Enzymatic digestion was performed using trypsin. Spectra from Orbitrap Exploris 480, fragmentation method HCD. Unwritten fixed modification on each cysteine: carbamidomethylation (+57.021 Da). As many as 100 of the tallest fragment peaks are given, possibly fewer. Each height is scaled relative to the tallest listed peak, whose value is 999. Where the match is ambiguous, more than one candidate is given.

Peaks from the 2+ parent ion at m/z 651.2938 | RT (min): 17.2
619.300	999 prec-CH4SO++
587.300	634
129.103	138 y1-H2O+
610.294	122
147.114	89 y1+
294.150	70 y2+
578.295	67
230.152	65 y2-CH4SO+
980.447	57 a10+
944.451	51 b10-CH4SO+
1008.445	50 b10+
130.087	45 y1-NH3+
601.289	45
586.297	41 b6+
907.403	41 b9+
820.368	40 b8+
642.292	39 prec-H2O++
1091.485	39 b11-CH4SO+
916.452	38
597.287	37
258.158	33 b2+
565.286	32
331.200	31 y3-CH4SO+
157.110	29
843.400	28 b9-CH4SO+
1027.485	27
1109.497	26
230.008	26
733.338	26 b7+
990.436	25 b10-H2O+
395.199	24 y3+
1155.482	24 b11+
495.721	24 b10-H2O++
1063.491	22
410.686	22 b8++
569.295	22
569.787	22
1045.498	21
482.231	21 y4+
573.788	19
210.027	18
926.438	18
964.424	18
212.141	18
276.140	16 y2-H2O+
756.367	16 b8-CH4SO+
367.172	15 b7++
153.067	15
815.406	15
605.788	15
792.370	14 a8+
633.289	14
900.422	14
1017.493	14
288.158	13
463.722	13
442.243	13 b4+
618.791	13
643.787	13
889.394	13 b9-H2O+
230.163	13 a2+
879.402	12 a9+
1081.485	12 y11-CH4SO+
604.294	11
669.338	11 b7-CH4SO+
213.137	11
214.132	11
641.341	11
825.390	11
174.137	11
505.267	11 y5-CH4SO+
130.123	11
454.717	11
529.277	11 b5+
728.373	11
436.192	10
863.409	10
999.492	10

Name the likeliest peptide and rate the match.
RTPSSGM[+15.9949]SSTM[+15.9949]K
ID confidence: very strong
Next best: -

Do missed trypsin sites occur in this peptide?
Yes, 1; the enzyme did not cut after R1.

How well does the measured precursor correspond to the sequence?
Theory gives m/z 651.2948; the error is then -1.6 ppm.

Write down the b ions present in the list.
b2, b4, b5, b6, b7, b8, b9, b10 and b11.